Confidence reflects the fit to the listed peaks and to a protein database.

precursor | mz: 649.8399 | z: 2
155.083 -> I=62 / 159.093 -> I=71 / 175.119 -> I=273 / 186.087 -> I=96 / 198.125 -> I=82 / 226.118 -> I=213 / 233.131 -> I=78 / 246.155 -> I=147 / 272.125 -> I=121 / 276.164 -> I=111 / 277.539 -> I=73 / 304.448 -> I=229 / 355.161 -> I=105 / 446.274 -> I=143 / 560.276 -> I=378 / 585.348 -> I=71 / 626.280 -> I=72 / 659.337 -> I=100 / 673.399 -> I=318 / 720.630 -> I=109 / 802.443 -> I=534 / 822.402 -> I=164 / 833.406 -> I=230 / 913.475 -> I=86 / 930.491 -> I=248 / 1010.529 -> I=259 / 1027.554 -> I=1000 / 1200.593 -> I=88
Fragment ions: {"y1 +R": 175.12, "y2 +T": 276.16, "y4 +GI": 446.27, "y6 +LN": 673.40, "y7 +E": 802.44, "y9 +PQ": 1027.55, "b3 +VGD": 272.13, "b6 +PQE": 626.28, "y8-NH3": 913.48, "y9-NH3": 1010.53, "internal PQ-CO": 198.13, "internal PQ": 226.12, "internal PQE": 355.16}
Rank 1: VGDPQELNGITR (almost certain)
Modified residues: none | Elemental formula: C54H91N17O20 | Theoretical neutral mass: 1297.6626 Da | Precursor mass error: +2.0 ppm | Explained intensity: 61% | Backbone bonds with an ion: 6 of 11 | Measured neutral mass: 1297.665 Da | Residues whose order the peaks leave open: V1-D3, P4-Q5, L7-N8, G9-I10

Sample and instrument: The sample is from Homo sapiens. Sample conditions: material: cells; extract: streptavidin pull-down of biotinylated proteins. The enzyme used for digestion was trypsin. Tandem mass spectra were obtained on Q Exactive HF. These are deconvoluted peaks, so an ion of higher charge, the precursor included, can appear at its 1+ m/z.